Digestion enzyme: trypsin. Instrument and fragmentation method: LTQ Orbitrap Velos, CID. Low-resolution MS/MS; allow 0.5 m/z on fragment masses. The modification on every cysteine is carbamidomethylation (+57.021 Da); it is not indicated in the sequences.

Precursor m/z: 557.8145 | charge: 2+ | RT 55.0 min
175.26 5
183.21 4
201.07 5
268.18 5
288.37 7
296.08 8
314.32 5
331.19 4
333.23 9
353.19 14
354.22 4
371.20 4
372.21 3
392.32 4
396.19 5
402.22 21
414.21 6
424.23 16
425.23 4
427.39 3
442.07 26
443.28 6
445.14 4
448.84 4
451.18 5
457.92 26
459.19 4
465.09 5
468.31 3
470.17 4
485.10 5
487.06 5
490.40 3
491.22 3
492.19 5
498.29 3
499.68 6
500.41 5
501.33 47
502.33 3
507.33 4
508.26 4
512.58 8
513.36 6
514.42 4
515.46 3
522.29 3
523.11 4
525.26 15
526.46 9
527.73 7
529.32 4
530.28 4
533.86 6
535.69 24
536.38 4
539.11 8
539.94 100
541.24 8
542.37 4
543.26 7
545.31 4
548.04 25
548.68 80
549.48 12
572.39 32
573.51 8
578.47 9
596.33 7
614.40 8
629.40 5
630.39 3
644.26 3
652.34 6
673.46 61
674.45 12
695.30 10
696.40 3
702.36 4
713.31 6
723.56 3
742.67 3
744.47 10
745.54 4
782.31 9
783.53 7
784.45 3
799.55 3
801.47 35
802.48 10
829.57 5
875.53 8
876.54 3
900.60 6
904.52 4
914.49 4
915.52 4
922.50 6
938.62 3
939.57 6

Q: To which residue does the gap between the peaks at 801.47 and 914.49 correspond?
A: Between the peaks lies a gap of 113.02, matching leucine or isoleucine (L/I), for which the residue mass is 113.08.

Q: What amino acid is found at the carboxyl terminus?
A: R (arginine).

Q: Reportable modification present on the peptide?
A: No modification to report.

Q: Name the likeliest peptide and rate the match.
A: EALGATAVNIR
Estimated confidence: 0.99

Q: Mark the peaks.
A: {"y3": 402.22, "y4": 501.33, "y5": 572.39, "y6": 673.46, "y7": 744.47, "y8": 801.47, "y9": 914.49, "y9++": 457.92, "b2": 201.07, "b4": 371.20, "b6": 543.26, "b7": 614.40, "b8": 713.31, "b3-H2O": 296.08, "b4-H2O": 353.19, "b5-H2O": 424.23, "b6-H2O": 525.26, "b7-H2O": 596.33, "b8-H2O": 695.30, "b10-H2O": 922.50, "precursor-H2O++": 548.68, "b4-H2O isotope": 354.22, "b5-H2O isotope": 425.23, "y4 isotope": 502.33, "y5 isotope": 573.51, "y6 isotope": 674.45, "b8-H2O isotope": 696.40, "y7 isotope": 745.54, "y8 isotope": 802.48}